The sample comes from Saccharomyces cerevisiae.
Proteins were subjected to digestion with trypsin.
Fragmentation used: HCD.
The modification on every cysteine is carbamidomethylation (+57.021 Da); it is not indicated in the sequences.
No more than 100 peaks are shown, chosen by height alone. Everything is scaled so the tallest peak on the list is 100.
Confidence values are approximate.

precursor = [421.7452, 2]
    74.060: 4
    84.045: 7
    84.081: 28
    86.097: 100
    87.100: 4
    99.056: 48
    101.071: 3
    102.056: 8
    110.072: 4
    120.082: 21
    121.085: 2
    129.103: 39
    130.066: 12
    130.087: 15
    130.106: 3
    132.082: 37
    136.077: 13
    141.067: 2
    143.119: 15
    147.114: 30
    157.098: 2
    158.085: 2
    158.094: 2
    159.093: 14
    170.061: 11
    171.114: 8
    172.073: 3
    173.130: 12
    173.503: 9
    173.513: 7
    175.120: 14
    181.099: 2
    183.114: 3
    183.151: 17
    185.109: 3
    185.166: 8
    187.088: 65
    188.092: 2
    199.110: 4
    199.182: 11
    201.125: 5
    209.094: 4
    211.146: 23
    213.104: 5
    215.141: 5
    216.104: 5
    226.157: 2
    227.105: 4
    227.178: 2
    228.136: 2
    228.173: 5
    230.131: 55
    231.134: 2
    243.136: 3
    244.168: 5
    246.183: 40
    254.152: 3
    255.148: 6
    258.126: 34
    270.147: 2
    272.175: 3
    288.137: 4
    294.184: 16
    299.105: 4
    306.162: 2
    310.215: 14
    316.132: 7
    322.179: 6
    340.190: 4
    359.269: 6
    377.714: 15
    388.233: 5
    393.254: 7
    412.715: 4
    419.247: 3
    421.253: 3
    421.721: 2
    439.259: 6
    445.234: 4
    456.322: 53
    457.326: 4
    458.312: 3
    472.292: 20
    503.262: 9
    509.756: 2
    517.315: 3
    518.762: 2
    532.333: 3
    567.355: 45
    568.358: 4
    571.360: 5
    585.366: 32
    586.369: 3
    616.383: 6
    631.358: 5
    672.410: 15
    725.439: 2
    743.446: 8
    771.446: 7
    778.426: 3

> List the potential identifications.
AWEPIVK
Reliability: confident

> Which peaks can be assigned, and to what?
- 147.11: y1
- 246.18: y2
- 359.27: y3
- 456.32: y4
- 585.37: y5
- 771.45: y6
- 258.13: b2
- 129.10: y1-H2O
- 130.09: y1-NH3
- 228.17: y2-H2O
- 567.36: y5-H2O
- 377.71: y6-NH3 2+
- 230.13: a2
- 310.22: PIV internal
- 322.18: EPI-H2O internal
- 340.19: EPI internal
- 439.26: EPIV internal
- 84.05: immonium E-H2O
- 84.08: immonium K-NH3
- 86.10: immonium L/I
- 102.06: immonium E
- 159.09: immonium W
- 87.10: immonium L/I 13C
- 130.11: y1-H2O 13C
- 231.13: a2 13C
- 457.33: y4 13C
- 568.36: y5-H2O 13C
- 586.37: y5 13C

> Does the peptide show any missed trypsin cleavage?
Zero.

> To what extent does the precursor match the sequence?
The theoretical value, m/z 421.7422, yields a relative error of +7.2 ppm.

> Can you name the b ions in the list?
b2.

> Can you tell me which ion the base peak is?
The peak at m/z 86.097 is assigned to immonium L/I, which represents the immonium ion of leucine or isoleucine.